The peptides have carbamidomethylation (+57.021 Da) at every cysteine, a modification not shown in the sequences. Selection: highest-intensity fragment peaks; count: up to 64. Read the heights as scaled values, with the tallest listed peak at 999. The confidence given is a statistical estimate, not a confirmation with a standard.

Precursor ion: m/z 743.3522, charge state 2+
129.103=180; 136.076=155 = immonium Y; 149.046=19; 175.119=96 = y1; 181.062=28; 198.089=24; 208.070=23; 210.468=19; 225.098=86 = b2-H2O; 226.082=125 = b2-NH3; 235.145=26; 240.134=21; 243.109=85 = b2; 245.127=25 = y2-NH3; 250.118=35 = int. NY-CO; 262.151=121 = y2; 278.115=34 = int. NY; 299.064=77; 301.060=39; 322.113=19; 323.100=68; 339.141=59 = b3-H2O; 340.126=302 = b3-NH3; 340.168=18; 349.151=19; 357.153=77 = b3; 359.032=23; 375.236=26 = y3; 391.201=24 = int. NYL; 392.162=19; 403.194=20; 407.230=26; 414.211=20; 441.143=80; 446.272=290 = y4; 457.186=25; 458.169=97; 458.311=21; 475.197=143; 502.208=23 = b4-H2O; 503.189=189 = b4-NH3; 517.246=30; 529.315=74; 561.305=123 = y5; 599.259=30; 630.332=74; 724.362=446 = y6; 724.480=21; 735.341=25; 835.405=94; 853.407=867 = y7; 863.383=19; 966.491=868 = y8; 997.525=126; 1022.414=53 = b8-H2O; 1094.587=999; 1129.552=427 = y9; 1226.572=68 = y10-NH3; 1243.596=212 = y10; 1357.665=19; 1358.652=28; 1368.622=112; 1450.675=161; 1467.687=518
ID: QNNYLEYDALSR (0.50); or QNNYLEYDAISR (0.50)
Mass alone cannot separate the I and L versions.
Measured neutral mass: 1484.690 Da

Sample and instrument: Species listed for the study: Spodoptera frugiperda and Trichoplusia ni. The proteins had been digested by trypsin. Charge deconvolution was applied to those fragments whose charge was readable.